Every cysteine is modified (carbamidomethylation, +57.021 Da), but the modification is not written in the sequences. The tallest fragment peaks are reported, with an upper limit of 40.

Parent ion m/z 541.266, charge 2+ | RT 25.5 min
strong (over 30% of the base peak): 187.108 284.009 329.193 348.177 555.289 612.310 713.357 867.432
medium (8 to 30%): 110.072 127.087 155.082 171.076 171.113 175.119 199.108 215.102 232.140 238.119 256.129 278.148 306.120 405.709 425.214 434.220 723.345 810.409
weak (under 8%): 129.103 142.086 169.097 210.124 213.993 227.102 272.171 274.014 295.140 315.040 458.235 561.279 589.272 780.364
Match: DVGPTGPEGPR 99%
Calculated monoisotopic mass: 1080.5200 Da
Intensity explained: 82%
Bond coverage: 9 of 10
Observed mass: 1080.517 Da
Residues whose order the peaks leave open: D1-V2
Marked peaks: y6+ at 612.310, a2+ at 187.108, y7+ at 713.357, y5+ at 555.289, y7-H2O++ at 348.177, y3+ at 329.193, y9+ at 867.432, y8++ at 405.709, internal GP-CO at 127.087, y8+ at 810.409, b2+ at 215.102, y9-H2O++ at 425.214, y5++ at 278.148, internal GP at 155.082, y9++ at 434.220, internal GPT-H2O at 238.119, internal PT at 199.108, internal GPT at 256.129, y1+ at 175.119, internal PT-CO at 171.113, y4+ at 458.235, internal PE at 227.102, y2+ at 272.171

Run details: Sample origin: Homo sapiens. Fragmentation by HCD.